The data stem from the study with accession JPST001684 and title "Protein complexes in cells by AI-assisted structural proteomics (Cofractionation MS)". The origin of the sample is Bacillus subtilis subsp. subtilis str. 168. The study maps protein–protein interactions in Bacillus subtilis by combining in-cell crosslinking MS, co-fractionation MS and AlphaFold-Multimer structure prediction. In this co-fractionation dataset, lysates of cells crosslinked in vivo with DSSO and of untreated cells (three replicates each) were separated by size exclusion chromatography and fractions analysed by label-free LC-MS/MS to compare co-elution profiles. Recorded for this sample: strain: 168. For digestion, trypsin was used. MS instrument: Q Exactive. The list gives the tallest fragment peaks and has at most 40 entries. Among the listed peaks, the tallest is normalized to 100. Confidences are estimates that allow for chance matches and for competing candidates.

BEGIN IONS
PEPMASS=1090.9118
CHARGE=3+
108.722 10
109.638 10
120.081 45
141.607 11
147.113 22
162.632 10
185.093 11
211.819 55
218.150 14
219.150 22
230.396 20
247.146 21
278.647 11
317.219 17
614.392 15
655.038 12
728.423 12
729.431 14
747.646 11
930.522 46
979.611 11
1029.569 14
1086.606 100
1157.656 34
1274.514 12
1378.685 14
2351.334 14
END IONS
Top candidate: FVDTANIDEIREANELGILAGVTTNPSLVAK
Match confidence: strong, 90%
PTMs: none | Monoisotopic mass: 3269.7143 Da | Matched intensity: 61% | Bond coverage: 9 of 30 | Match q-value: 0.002 | Stretches of unproven order: F1-V2, D3-L19, G21-V22, P26-L28
Fragment assignments: Imm-F at 120.081; y1 at 147.113; internal PS at 185.093; y2 at 218.150; a2 at 219.150; b2 at 247.146; y3 at 317.219; y6 at 614.392; y7 at 728.423; y9 at 930.522; y11 at 1086.606; y12 at 1157.656